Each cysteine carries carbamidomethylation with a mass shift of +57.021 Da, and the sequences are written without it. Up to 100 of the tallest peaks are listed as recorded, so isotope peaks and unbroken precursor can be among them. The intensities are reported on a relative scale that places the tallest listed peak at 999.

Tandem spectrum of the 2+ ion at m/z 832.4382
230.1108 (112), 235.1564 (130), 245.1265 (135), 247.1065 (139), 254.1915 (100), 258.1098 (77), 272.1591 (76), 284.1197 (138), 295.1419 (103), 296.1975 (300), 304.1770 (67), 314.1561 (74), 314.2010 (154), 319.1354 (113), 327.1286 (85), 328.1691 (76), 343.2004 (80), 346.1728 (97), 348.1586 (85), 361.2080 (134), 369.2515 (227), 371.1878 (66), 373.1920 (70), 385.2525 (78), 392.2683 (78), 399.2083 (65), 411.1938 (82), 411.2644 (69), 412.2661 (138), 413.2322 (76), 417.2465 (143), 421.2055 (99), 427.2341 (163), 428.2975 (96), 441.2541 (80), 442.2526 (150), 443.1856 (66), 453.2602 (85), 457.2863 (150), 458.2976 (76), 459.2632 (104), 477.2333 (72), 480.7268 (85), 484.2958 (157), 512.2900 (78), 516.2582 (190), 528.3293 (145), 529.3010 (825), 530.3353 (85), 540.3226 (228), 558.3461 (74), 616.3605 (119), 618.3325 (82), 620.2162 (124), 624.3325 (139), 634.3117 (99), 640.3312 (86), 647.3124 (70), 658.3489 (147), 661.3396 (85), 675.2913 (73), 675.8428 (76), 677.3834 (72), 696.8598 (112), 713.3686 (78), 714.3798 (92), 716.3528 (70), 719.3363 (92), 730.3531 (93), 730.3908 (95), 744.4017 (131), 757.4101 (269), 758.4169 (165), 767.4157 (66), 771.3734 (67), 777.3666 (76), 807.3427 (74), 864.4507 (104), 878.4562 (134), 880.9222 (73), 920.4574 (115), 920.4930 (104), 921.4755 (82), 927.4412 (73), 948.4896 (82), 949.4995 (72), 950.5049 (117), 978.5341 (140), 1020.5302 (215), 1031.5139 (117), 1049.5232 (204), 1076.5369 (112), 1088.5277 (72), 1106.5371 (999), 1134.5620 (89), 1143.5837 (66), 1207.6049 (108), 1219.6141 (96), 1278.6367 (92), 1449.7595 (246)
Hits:
* LTVMLGEYVEPAVDK, 0.99
Mods: none
Elemental formula: C75H122N16O24S
Calculated monoisotopic mass: 1662.8539 Da
Mass error: +4.8 ppm
Intensity explained: 38%
Bond coverage: 10 of 14
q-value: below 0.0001
Measured neutral mass: 1662.862 Da
Interpreted peaks: 1106.5371 (y10) | 529.3010 (y5) | 296.1975 (b3-H2O) | 757.4101 (y7) | 1449.7595 (y13) | 540.3226 (b5-H2O) | 1049.5232 (y9) | 516.2582 (y9-H2O++) | 758.4169 (y7 isotope) | 427.2341 (b4-H2O) | 658.3489 (y6) | 361.2080 (y3) | 744.4017 (b7) | 1031.5139 (y9-H2O) | 920.4574 (y8) | 1219.6141 (y11) | 640.3312 (y6-H2O) | 343.2004 (y3-H2O) | 675.8428 (y12++) | 1088.5277 (y10-H2O) | 716.3528 (y13-H2O++)

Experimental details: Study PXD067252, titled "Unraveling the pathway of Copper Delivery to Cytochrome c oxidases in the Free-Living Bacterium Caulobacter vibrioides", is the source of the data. Taxon: Caulobacter vibrioides NA1000. Recorded for this sample: strain: NA1000; material: whole cells. Enzymatic digestion was performed using trypsin. Instrument | timsTOF Pro.